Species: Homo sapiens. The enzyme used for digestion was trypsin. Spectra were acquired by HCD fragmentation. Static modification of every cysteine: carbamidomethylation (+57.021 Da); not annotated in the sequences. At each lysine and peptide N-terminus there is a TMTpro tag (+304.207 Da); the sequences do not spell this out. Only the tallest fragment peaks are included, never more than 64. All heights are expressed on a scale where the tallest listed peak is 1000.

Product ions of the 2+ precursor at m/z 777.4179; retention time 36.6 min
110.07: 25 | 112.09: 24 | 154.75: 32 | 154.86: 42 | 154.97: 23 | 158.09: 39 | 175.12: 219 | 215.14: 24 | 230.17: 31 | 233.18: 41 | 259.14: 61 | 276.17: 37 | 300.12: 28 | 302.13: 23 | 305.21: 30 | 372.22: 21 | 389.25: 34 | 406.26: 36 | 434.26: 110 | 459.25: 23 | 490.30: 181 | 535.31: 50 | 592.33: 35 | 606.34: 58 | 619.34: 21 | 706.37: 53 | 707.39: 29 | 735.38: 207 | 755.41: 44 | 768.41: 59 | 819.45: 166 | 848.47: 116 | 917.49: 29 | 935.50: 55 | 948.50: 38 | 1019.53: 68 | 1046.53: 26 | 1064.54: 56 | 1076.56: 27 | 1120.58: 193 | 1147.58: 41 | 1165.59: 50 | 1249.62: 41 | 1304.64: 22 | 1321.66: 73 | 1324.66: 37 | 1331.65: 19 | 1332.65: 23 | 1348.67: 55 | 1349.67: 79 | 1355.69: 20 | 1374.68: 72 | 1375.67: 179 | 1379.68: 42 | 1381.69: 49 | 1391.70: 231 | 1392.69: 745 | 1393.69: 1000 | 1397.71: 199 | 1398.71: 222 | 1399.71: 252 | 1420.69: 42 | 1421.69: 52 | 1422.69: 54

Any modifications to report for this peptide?
No, there is none to report.

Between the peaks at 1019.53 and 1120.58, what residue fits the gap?
A difference of 101.05 is observed; it matches threonine (T), residue mass 101.05.

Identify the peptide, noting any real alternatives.
ETAELSETLTR
Match confidence: 0.99

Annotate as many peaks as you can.
| m/z | ion |
|---|---|
| 175.12 | y1 |
| 735.38 | b4 |
| 1120.58 | y10 |
| 490.30 | y4 |
| 819.45 | y7 |
| 848.47 | b5 |
| 434.26 | b1 |
| 1019.53 | y9 |
| 259.14 | y2-NH3 |
| 768.41 | precursor-H2O++ |
| 606.34 | b3 |
| 1064.54 | b7 |
| 935.50 | b6 |
| 706.37 | y6 |
| 535.31 | b2 |
| 1165.59 | b8 |
| 1147.58 | b8-H2O |
| 158.09 | y1-NH3 |
| 948.50 | y8 |
| 276.17 | y2 |
| 406.26 | a1 |
| 389.25 | y3 |
| 305.21 | cleaved tag |
| 707.39 | a4 |
| 917.49 | b6-H2O |
| 1046.53 | b7-H2O |
| 112.09 | imm R-NH3 |
| 302.13 | int TAE |
| 372.22 | y3-NH3 |
| 619.34 | y5 |

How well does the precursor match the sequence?
theoretical_mz=777.4207; error=-3.6 ppm.

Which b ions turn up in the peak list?
b1, b2, b3, b4, b5, b6, b7 and b8.

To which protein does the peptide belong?
Phostensin (PPP1R18, Q6NYC8), residues 291 to 301.

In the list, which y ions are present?
y1, y2, y3, y4, y5, y6, y7, y8, y9 and y10.